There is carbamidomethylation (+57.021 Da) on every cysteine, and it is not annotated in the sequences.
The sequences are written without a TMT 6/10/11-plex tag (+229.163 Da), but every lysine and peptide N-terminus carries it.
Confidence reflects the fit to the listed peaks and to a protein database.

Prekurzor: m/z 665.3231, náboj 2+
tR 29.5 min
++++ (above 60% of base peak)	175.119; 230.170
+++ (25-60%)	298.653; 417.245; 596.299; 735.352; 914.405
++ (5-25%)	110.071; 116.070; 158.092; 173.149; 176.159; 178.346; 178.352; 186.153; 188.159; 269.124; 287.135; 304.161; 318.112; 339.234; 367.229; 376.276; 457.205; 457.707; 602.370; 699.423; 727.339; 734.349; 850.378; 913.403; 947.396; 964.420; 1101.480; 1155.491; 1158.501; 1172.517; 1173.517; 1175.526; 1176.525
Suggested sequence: HNDMADLER
Estimated probability: 0.99
Modified residues: only the fixed ones
Formula: C51[13C]4H89N16[15N]O19S
Error: -2.2 ppm
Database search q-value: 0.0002
Protein match: Serine palmitoyltransferase 1 (SPTLC1, O15269)
Order taken from the database: N2-D3, A5-D6
Peak annotations: 110.071 [imm(H)] | 158.092 [y1-NH3] | 175.119 [y1] | 230.170 [tag ion] | 287.135 [y2-NH3] | 304.161 [y2] | 318.112 [internal-DMA] | 339.234 [a1] | 367.229 [b1] | 417.245 [y3] | 457.205 [b6^2] | 596.299 [b3] | 727.339 [b4] | 734.349 [y6] | 913.403 [b6]

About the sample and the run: Organisms in this study: Homo sapiens and Mus musculus. Sample details: material: patient-derived xenograft tumor; clinical group: ER-positive breast cancer; fraction: 05. Cleaved with trypsin. Which instrument and fragmentation? LTQ Orbitrap and HCD.